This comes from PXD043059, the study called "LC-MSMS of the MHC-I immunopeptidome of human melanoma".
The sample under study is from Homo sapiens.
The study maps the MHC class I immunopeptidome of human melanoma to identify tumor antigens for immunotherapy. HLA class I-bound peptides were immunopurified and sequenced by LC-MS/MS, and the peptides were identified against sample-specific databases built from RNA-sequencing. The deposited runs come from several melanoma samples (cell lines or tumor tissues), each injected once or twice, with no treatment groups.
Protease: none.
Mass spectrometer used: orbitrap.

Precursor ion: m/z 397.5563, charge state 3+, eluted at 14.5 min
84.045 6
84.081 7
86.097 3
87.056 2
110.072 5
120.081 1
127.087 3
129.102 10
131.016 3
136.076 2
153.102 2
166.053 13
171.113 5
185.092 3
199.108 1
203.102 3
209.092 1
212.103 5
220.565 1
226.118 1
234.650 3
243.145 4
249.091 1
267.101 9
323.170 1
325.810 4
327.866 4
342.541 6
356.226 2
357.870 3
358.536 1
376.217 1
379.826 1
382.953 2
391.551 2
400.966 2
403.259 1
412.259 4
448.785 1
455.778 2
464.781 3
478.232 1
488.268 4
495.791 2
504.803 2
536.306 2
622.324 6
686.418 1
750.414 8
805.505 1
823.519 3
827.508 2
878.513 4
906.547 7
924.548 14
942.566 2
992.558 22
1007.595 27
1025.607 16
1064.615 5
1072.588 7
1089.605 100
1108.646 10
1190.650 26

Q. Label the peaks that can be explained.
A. 166.053 is y(1)+ +M[+15.9949] | 267.101 is y(2)+ +T | 622.324 is y(5)+ +NKI | 750.414 is y(6)+ +K | 878.513 is y(7)+ +K | 992.558 is y(8)+ +N | 1089.605 is y(9)+ +P | 199.108 is b(2)+ +TP | 924.548 is b(8)+ | 1025.607 is b(9)+ +T | 203.102 is y(2)-CH4SO+ | 249.091 is y(2)-H2O+ | 686.418 is y(6)-CH4SO+ | 488.268 is y(8)-NH3++ | 1072.588 is y(9)-NH3+ | 536.306 is y(9)-H2O++ | 906.547 is b(8)-H2O+ | 1007.595 is b(9)-H2O+ | 504.803 is b(9)-NH3++ | 171.113 is a(2)+ | 391.551 is parent-H2O+++ | 1190.650 is parent+ | 212.103 is int PN | 243.145 is int NK | 356.226 is int NKI | 84.081 is Imm-K-NH3 | 86.097 is Imm-L/I | 87.056 is Imm-N

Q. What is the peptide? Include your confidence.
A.
- TPNKKNKITM[+15.9949] - high